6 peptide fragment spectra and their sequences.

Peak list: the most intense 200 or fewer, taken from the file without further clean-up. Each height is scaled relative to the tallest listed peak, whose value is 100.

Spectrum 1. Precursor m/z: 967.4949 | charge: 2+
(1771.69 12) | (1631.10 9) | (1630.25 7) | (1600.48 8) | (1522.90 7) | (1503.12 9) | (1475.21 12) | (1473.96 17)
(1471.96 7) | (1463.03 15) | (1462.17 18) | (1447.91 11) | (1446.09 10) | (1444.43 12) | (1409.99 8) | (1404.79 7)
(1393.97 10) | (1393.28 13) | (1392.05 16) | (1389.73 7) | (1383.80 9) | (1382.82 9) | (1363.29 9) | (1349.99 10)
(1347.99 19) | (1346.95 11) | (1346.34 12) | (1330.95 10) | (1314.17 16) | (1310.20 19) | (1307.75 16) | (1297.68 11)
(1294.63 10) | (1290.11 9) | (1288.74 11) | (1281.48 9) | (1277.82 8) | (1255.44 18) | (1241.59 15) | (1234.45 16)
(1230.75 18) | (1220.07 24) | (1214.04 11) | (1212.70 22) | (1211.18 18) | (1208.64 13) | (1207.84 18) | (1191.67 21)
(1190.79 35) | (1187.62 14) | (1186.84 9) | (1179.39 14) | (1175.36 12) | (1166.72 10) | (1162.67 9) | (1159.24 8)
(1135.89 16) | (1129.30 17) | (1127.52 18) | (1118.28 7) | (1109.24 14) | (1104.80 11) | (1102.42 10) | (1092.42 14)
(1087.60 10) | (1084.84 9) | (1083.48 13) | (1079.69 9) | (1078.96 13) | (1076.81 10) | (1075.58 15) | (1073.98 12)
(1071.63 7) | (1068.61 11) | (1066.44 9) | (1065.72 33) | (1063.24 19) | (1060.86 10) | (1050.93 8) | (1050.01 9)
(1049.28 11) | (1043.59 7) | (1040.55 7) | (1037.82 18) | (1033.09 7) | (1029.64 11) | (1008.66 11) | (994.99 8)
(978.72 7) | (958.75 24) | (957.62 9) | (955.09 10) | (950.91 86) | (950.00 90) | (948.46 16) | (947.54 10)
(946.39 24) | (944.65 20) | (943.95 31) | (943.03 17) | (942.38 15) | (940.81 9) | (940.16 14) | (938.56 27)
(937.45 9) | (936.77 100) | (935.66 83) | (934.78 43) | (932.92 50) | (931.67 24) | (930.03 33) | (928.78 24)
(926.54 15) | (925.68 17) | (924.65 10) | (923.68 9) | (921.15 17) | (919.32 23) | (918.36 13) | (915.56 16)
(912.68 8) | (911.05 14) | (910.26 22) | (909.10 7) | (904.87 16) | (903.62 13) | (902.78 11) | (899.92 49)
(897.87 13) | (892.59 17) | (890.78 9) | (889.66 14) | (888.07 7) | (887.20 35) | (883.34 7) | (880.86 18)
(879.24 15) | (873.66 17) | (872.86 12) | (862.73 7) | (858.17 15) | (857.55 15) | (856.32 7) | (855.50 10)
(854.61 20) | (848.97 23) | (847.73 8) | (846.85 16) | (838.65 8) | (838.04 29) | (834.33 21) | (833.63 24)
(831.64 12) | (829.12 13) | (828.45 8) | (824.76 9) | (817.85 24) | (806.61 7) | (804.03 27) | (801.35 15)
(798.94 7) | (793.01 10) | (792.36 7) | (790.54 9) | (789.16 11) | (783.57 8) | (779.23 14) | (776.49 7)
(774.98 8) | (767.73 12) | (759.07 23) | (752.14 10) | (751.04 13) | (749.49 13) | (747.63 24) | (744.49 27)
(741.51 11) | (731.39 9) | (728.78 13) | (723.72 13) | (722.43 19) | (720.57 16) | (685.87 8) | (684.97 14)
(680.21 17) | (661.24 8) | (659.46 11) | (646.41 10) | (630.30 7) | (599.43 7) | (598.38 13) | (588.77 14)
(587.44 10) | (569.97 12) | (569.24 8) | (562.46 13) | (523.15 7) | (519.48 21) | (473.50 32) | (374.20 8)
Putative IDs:
  LLM[Oxidation]LTGVDSTDGELPAASK [very likely]
Molecular formula: C82H140N20O31S
Share of listed intensity explained: 8%
Bond coverage: 8 of 18
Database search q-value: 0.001
Observed mass: 1932.975 Da
Annotated peaks:
374.20: b3
473.50: y5
744.49: b7
831.64: a8
887.20: y9
888.07: y9 isotope
958.75: prec-H2O^2
1029.64: b10-H2O
1075.58: y11
1162.67: b11
1190.79: y12
1191.67: y12 isotope
1346.95: y14
1447.91: y15

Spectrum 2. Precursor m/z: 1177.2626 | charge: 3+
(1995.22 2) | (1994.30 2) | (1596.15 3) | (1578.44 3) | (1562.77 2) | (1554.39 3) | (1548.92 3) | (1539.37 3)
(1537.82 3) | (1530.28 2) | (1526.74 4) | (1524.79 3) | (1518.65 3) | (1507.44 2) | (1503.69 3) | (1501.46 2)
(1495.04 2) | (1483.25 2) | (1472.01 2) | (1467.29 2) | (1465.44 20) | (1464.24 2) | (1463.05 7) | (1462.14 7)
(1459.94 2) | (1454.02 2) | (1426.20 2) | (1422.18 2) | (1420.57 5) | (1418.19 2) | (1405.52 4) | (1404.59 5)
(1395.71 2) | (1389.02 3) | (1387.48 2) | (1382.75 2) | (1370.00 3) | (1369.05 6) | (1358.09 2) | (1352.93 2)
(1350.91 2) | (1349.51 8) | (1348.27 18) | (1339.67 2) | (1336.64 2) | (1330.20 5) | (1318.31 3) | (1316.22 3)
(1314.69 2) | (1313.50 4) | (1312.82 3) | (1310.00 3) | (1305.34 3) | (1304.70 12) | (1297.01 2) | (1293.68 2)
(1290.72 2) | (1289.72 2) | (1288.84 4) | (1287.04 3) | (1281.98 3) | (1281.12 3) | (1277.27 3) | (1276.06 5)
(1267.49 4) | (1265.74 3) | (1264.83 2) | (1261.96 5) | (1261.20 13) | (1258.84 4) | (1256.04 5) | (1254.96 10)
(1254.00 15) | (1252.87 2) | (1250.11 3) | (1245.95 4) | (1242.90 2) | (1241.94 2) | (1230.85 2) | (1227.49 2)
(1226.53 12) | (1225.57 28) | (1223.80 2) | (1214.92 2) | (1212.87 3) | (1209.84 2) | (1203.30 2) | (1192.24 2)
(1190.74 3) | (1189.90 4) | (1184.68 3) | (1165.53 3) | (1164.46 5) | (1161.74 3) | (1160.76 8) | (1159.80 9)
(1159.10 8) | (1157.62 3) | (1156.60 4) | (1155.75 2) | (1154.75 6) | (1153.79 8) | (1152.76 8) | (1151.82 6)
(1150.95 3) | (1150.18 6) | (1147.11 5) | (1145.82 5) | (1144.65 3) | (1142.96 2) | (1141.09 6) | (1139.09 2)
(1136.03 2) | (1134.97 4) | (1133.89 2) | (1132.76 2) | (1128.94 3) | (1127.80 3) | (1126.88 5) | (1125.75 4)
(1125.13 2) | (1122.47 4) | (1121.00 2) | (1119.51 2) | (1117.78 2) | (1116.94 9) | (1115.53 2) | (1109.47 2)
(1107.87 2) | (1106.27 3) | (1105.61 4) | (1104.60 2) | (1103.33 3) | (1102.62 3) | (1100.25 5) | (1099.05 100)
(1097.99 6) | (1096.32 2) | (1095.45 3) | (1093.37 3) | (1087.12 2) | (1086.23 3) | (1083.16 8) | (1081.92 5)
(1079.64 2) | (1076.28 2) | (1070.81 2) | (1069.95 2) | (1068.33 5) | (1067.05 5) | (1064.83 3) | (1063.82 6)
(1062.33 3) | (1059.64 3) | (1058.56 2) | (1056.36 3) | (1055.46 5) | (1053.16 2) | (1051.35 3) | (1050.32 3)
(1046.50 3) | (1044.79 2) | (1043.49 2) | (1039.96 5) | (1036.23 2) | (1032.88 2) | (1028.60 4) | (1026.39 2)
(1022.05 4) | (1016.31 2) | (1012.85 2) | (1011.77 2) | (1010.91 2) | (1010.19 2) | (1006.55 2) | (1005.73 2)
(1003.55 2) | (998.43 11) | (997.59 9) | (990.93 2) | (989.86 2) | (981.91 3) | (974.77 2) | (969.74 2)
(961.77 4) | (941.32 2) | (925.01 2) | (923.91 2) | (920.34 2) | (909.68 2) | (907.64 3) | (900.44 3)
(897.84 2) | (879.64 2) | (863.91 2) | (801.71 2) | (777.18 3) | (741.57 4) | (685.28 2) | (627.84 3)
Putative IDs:
  YLAFLDLSSAAPATDPATGDAIDPFQQHLTNLR [very likely]
Molecular formula: C158H241N41O51
Share of listed intensity explained: 8%
Bond coverage: 4 of 32
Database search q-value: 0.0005
Source protein: UDP-arabinopyranose mutase-like protein (RGP4-2, D8R788)
Observed mass: 3528.766 Da
Annotated peaks:
997.59: y18^2
1116.94: y32-H2O^3
1152.76: b11
1153.79: b11 isotope
1156.60: y9
1157.62: y9 isotope
1225.57: y23^2

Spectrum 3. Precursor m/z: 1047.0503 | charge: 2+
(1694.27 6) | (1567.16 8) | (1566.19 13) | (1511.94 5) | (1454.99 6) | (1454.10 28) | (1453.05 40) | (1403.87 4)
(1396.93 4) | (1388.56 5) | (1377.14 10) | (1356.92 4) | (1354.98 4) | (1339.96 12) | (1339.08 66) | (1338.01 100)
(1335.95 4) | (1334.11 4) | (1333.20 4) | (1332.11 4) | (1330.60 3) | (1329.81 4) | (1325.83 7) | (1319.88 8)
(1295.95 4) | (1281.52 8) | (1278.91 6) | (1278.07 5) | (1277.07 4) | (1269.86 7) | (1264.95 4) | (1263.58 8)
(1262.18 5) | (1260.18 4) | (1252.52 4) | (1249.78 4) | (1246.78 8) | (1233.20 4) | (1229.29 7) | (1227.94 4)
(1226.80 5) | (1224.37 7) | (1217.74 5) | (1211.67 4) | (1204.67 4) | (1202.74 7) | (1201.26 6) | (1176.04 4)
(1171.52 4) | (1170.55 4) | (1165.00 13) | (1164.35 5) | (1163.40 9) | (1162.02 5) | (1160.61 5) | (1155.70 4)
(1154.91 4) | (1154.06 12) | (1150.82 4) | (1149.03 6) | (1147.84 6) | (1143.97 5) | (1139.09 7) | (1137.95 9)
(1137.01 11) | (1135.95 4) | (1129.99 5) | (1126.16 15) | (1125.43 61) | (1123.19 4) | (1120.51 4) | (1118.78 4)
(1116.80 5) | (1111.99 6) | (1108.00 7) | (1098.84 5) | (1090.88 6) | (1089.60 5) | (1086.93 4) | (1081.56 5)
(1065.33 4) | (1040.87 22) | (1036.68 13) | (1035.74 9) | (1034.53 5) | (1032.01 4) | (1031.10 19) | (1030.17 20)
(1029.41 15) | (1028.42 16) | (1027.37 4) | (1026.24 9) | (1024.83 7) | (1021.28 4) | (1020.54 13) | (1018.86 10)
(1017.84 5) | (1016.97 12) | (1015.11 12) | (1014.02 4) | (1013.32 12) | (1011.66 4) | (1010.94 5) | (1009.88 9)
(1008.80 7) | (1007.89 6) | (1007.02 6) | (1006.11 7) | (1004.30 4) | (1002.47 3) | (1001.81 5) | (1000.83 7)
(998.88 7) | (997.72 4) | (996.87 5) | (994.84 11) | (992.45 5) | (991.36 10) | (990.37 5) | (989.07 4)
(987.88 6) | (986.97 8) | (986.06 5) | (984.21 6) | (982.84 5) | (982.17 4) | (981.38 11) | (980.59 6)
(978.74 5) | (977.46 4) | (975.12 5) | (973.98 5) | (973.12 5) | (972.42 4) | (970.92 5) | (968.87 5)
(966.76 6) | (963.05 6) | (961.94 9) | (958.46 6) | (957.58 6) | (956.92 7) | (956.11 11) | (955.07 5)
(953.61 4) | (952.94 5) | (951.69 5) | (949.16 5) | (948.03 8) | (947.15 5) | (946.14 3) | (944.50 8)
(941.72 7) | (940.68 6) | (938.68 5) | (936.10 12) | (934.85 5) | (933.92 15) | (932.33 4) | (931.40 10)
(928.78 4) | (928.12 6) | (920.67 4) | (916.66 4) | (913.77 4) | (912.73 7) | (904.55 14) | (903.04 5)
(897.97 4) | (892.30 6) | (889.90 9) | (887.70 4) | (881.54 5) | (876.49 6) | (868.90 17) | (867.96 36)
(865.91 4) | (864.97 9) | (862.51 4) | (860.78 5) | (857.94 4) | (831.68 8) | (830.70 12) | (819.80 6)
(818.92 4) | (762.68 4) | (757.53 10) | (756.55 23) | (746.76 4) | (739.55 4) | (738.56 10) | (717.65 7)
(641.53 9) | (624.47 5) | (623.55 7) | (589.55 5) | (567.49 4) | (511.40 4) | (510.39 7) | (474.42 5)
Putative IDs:
  EAAQQLDPSLPLLQDADLR [near certain]
Molecular formula: C90H149N25O32
Share of listed intensity explained: 26%
Bond coverage: 10 of 18
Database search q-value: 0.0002
Observed mass: 2092.086 Da
Annotated peaks:
474.42: y4
589.55: y5
623.55: b6-H2O
641.53: b6
717.65: y6
738.56: b7-H2O
756.55: b7
757.53: b7 isotope
830.70: y7
831.68: y7 isotope
940.68: b9
1035.74: b10-H2O
1036.68: b10-NH3
1040.87: y9
1150.82: b11
1246.78: b12-NH3
1338.01: y12
1339.08: y12 isotope
1377.14: b13
1453.05: y13
1454.10: y13 isotope
1566.19: y14
1567.16: y14 isotope

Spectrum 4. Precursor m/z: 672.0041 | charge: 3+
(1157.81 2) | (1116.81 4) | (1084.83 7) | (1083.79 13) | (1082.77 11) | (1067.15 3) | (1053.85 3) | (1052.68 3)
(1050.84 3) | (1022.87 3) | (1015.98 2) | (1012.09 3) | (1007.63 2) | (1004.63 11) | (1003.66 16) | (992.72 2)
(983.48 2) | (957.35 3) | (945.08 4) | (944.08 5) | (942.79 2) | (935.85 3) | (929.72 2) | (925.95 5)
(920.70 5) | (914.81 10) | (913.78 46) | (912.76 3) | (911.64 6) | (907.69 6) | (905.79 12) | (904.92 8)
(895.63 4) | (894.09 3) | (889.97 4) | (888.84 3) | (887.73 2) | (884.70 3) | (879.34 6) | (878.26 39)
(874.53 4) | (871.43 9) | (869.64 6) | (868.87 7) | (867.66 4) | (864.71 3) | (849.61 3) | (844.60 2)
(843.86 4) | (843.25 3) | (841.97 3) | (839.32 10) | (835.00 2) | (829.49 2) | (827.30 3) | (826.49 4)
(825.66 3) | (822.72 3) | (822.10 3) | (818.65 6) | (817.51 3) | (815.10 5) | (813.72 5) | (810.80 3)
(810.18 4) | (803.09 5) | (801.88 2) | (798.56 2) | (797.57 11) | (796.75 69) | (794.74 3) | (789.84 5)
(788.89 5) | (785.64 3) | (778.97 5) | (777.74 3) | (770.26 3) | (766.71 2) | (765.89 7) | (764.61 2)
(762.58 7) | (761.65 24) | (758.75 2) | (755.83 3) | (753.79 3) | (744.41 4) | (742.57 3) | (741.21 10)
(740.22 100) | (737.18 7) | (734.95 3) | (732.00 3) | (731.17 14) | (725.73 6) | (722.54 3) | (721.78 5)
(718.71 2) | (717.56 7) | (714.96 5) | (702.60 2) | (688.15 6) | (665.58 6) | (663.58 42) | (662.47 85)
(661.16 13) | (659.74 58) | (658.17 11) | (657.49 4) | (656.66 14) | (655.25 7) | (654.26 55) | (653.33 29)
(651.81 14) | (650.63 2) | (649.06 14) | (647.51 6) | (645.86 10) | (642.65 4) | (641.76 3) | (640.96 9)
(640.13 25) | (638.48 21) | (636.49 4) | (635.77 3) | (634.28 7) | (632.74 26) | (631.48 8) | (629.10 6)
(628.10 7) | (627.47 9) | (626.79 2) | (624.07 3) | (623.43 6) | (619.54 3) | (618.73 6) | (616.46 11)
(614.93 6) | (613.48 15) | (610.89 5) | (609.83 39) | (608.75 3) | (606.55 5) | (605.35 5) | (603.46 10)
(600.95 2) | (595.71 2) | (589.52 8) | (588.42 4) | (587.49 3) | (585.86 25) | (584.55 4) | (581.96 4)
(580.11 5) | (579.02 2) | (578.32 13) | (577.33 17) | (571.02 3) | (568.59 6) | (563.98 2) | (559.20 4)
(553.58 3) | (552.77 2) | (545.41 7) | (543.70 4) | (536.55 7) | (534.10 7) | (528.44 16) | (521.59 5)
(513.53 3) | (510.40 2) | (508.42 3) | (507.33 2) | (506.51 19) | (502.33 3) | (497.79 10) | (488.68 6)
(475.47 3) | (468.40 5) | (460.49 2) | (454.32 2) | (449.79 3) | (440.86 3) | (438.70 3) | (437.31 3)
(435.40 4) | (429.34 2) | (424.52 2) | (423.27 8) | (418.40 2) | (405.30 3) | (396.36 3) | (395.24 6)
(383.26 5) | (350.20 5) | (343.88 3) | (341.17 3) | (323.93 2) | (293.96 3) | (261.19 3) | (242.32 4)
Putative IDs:
  TSAYISQHDLHSGELTVR [very likely]
Molecular formula: C86H136N26O30
Share of listed intensity explained: 23%
Bond coverage: 7 of 17
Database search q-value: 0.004
Observed mass: 2012.990 Da
Annotated peaks:
423.27: b4
506.51: y9^2
585.86: y15^3
627.47: b11^2
638.48: y17^3
740.22: y13^2
761.65: y7
762.58: y7 isotope
796.75: y14^2
878.26: y15^2
913.78: y16^2

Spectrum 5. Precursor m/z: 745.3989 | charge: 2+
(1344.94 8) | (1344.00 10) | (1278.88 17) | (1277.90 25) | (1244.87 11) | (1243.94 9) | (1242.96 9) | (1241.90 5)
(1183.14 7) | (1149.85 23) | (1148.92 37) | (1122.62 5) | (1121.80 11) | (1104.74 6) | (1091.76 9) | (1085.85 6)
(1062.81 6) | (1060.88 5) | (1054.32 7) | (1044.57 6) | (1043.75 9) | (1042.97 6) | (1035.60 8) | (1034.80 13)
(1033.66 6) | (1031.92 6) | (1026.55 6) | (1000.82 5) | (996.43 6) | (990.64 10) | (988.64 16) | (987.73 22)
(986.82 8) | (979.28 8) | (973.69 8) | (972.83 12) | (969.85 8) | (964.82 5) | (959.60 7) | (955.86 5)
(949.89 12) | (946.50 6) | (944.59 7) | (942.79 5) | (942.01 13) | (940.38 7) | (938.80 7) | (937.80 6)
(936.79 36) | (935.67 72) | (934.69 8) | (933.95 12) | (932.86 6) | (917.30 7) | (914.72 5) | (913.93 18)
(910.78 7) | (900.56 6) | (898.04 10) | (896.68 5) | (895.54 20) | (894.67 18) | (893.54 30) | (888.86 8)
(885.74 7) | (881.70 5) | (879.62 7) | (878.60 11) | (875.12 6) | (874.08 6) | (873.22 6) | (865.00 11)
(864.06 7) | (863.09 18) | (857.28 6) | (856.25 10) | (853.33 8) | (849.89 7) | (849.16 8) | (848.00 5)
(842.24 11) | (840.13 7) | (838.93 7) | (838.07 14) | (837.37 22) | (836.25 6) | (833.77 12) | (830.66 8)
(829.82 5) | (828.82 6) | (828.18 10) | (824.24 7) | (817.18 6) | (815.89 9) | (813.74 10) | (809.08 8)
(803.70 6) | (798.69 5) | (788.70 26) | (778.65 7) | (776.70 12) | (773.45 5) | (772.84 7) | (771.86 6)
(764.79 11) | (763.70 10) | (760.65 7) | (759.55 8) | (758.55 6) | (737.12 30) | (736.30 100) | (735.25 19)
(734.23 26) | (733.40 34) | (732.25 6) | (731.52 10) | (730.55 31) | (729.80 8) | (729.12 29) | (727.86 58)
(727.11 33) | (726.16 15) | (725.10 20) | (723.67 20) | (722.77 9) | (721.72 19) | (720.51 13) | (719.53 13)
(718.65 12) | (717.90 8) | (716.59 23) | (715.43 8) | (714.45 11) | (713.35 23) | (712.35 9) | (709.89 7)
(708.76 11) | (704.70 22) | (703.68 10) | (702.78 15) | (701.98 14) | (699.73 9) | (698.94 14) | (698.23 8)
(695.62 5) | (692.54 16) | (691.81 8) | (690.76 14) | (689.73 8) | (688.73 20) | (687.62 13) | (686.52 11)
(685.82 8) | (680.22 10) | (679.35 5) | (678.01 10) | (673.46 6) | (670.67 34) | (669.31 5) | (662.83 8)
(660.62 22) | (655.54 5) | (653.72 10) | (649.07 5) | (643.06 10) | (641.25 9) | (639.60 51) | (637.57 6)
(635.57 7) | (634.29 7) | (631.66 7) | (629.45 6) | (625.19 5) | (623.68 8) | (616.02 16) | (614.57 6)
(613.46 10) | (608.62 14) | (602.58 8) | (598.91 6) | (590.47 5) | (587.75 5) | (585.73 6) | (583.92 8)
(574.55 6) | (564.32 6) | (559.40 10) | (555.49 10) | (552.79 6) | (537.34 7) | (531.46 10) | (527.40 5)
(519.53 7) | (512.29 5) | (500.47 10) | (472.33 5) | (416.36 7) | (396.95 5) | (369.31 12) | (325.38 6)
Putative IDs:
  LVEGGVFQEDGIVK [near certain]
Molecular formula: C67H108N16O22
Share of listed intensity explained: 21%
Bond coverage: 10 of 13
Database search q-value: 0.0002
Observed mass: 1488.783 Da
Annotated peaks:
531.46: y5
555.49: b6
639.60: y12^2
660.62: y6
736.30: prec-H2O^2
788.70: y7
830.66: b8
935.67: y8
936.79: y8 isotope
1034.80: y9
1035.60: y9 isotope
1091.76: y10
1148.92: y11
1149.85: y11 isotope
1244.87: b12
1277.90: y12
1278.88: y12 isotope
1344.00: b13
1344.94: b13 isotope

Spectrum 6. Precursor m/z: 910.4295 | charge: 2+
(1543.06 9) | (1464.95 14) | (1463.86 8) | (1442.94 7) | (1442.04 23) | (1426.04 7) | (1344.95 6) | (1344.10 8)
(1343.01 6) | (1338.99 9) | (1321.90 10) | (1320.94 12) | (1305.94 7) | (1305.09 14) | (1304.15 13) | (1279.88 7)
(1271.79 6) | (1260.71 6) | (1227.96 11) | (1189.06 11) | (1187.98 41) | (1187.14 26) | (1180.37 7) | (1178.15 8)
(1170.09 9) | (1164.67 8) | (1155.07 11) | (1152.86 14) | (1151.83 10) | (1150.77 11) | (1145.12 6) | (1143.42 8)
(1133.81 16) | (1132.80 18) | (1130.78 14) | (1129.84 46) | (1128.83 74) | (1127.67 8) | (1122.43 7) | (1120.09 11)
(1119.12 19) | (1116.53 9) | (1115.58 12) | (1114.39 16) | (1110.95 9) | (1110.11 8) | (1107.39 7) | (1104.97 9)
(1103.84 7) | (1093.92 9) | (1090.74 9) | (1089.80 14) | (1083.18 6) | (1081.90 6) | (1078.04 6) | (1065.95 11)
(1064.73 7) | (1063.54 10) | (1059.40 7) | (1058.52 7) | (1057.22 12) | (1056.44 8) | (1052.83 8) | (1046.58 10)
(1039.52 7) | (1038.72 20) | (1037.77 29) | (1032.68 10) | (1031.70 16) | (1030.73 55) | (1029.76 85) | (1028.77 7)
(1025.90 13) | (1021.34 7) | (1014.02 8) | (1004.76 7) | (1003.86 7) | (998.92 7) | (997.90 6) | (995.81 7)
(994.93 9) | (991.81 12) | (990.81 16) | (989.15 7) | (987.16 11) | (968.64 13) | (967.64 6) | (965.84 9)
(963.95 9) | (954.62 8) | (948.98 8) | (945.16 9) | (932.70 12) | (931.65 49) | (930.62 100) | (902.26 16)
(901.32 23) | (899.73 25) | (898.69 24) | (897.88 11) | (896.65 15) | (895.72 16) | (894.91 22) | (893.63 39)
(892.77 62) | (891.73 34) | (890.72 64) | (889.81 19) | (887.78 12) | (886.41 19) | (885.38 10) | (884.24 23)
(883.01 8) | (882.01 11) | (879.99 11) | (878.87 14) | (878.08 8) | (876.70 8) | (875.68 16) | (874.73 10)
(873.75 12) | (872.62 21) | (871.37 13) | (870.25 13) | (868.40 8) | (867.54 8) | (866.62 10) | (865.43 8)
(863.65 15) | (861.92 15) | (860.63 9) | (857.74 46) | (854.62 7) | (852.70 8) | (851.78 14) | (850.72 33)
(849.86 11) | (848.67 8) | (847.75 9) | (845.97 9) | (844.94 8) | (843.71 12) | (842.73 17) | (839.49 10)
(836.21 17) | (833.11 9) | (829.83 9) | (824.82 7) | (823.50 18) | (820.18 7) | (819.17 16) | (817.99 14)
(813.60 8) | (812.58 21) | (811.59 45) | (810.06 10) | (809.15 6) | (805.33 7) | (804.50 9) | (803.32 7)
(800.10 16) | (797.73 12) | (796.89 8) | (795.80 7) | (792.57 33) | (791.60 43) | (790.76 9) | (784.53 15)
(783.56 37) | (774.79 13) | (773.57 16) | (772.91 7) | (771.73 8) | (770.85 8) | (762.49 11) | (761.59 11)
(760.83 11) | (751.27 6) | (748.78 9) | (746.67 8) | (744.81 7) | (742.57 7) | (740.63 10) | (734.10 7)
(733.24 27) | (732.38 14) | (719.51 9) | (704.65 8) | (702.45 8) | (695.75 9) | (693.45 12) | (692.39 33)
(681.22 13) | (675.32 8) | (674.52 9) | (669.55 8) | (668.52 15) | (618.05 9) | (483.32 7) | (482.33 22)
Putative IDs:
  SDFQDVVVFDSVSYGR [near certain]
Molecular formula: C81H118N20O28
Share of listed intensity explained: 27%
Bond coverage: 6 of 15
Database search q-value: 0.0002
Observed mass: 1818.844 Da
Annotated peaks:
668.52: y6
669.55: y6 isotope
674.52: b6-H2O
692.39: b6
693.45: b6 isotope
773.57: b7-H2O
783.56: y7
784.53: y7 isotope
791.60: b7
872.62: b8-H2O
873.75: b8-H2O isotope
890.72: b8
891.73: b8 isotope
930.62: y8
931.65: y8 isotope
1029.76: y9
1030.73: y9 isotope
1037.77: b9
1038.72: b9 isotope
1128.83: y10
1129.84: y10 isotope
1343.01: y12

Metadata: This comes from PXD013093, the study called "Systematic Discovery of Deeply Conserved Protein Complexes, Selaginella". Sample organism: Selaginella moellendorffii. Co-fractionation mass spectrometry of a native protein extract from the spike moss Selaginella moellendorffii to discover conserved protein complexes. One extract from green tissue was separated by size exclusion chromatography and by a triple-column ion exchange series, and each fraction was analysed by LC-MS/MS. The proteins had been digested by trypsin. Spectra from Orbitrap Fusion Lumos. Low-resolution MS/MS; allow 0.5 m/z on fragment masses.